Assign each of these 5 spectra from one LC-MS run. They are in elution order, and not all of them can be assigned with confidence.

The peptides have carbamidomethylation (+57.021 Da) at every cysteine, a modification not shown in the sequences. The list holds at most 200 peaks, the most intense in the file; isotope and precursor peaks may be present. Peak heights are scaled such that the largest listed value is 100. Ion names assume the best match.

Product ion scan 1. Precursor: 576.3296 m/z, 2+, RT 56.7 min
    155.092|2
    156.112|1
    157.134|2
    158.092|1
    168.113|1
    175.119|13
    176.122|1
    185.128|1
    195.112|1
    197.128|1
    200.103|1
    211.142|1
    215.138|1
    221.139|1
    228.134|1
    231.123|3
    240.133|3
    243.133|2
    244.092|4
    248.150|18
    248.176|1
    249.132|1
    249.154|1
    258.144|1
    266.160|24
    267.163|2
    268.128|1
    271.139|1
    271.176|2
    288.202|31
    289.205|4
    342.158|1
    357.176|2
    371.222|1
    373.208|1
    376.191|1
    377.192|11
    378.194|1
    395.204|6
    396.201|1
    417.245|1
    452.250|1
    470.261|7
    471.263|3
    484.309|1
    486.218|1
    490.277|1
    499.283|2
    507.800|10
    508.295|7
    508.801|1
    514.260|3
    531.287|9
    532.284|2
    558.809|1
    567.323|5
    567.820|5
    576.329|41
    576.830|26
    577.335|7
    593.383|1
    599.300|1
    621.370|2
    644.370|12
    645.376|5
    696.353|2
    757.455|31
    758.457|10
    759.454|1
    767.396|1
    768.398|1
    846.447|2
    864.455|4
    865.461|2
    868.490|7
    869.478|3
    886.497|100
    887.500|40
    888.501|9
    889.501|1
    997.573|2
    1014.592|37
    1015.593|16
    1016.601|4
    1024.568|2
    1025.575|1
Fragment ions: none
Peptide matches: not identified

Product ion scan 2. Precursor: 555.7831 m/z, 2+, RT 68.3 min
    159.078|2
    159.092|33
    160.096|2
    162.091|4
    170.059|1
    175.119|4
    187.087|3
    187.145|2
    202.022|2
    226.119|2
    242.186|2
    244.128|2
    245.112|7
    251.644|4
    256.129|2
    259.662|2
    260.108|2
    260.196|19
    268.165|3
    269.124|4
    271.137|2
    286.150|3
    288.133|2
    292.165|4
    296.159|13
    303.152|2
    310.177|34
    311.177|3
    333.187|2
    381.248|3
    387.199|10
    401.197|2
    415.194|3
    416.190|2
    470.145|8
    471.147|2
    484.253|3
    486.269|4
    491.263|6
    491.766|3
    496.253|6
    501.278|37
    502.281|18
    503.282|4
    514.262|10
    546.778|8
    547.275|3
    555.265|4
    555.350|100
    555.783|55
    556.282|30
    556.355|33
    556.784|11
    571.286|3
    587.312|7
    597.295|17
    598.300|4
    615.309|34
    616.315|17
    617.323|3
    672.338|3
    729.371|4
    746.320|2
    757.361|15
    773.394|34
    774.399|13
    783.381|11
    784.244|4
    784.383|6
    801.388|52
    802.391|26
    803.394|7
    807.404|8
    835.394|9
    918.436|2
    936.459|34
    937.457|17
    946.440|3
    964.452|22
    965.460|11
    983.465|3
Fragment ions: none
Peptide matches: no confident match

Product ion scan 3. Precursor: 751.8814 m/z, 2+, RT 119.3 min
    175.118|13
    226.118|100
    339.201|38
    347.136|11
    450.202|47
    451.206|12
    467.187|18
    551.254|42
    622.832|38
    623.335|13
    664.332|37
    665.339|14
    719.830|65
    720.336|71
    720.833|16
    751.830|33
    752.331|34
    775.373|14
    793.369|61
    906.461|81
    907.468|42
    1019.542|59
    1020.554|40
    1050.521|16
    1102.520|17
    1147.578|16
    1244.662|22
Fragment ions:
| m/z | ion |
|---|---|
| 450.20 | y_3 |
| 551.25 | y_4 |
| 664.33 | y_5 |
| 793.37 | y_6 |
| 906.46 | y_7 |
| 1019.54 | y_8 |
| 1244.66 | y_10 |
| 622.83 | y_10^2 |
| 775.37 | y_6-18 |
| 467.19 | b_5-17 |
| 226.12 | internal-PQ |
| 339.20 | internal-PQI |
| 451.21 | y_3 13C |
| 623.34 | y_10^2 13C |
| 665.34 | y_5 13C |
| 907.47 | y_7 13C |
| 1020.55 | y_8 13C |
Peptide matches: {"SGNPQILELTCE[+14.0157]K": 0.85}

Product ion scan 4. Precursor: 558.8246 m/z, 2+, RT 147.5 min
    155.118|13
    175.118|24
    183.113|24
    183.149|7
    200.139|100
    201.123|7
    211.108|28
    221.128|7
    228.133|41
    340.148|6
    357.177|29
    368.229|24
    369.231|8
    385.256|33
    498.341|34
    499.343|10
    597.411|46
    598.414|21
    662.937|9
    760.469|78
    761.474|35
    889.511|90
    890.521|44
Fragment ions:
| m/z | ion |
|---|---|
| 175.12 | y_1 |
| 385.26 | y_3 |
| 498.34 | y_4 |
| 597.41 | y_5 |
| 760.47 | y_6 |
| 889.51 | y_7 |
| 228.13 | b_2 |
| 357.18 | b_3 |
| 368.23 | y_3-17 |
| 211.11 | b_2-17 |
| 340.15 | b_3-17 |
| 200.14 | a_2 |
| 369.23 | y_3-17 13C |
| 499.34 | y_4 13C |
| 598.41 | y_5 13C |
| 761.47 | y_6 13C |
| 890.52 | y_7 13C |
Peptide matches: {"NLEYVLPIR": 0.99}

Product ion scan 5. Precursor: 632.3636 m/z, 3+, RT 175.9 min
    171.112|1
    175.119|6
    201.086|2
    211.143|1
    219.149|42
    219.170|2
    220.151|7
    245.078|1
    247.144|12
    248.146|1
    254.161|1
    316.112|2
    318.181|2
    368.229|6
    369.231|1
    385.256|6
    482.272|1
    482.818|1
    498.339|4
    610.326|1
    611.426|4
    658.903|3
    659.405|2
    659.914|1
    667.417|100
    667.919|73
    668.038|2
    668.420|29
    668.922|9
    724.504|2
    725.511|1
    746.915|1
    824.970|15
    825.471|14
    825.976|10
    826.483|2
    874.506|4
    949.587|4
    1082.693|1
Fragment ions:
| m/z | ion |
|---|---|
| 175.12 | y_1 |
| 385.26 | y_3 |
| 498.34 | y_4 |
| 611.43 | y_5 |
| 667.42 | y_11^2 |
| 824.97 | y_14^2 |
| 874.51 | y_15^2 |
| 247.14 | b_2 |
| 318.18 | b_3 |
| 368.23 | y_3-17 |
| 949.59 | y_8-18 |
| 658.90 | y_11-17^2 |
| 746.92 | b_13-18^2 |
| 219.15 | a_2 |
| 171.11 | internal-VA |
| 201.09 | internal-AE |
| 211.14 | internal-LP |
| 245.08 | internal-ED |
| 316.11 | internal-AED |
| 482.27 | internal-DPR[+14.0157]V |
| 220.15 | a_2 13C |
| 248.15 | b_2 13C |
| 369.23 | y_3-17 13C |
| 659.41 | y_11-17^2 13C |
| 667.92 | y_11^2 13C |
| 668.42 | y_11^2 13C2 |
| 668.92 | y_11^2 13C3 |
| 825.47 | y_14^2 13C |
| 825.98 | y_14^2 13C2 |
| 826.48 | y_14^2 13C3 |
Peptide matches: {"FVAEDPR[+14.0157]VEQVLLPLR": 0.55, "FVAEDPRVE[+14.0157]QVLLPLR": 0.25}

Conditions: The protease used was trypsin. The peptides were measured on Q Exactive HF.